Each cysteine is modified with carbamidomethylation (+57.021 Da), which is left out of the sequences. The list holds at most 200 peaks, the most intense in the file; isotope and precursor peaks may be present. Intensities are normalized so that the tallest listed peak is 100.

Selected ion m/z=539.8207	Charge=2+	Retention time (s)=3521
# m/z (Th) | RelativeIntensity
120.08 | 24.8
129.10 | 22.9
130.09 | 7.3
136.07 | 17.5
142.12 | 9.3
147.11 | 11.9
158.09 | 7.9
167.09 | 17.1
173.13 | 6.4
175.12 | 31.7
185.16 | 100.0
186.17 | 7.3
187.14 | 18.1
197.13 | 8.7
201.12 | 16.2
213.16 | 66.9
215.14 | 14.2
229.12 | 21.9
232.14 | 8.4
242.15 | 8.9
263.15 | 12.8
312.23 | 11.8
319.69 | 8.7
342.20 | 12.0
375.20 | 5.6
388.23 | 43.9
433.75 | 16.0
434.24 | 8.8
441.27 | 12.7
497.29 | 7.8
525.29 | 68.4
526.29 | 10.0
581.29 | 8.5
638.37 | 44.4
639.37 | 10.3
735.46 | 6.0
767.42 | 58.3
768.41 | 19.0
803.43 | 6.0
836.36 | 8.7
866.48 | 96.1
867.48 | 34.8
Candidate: VIVEIHGVGR (99%)
Elemental formula: C48H83N15O13
Share of listed intensity explained: 70%
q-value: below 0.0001
Protein: 1-phosphatidylinositol 4,5-bisphosphate phosphodiesterase delta-1 (Plcd1, P10688)
Species: Rattus norvegicus
Assignments:
* 175.12 = y1
* 232.14 = y2
* 388.23 = y4
* 525.29 = y5
* 263.15 = y5++
* 638.37 = y6
* 319.69 = y6++
* 767.42 = y7
* 866.48 = y8
* 433.75 = y8++
* 213.16 = b2
* 312.23 = b3
* 441.27 = b4
* 158.09 = y1-NH3
* 375.20 = y7-H2O++
* 185.16 = a2
* 201.12 = internal-VE-CO
* 229.12 = internal-VE
* 342.20 = internal-IVE
* 186.17 = a2 isotope
* 526.29 = y5 isotope

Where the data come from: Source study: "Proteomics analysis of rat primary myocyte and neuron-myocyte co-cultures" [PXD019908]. Species: Rattus norvegicus. Digestion: trypsin. Measured on Q Exactive.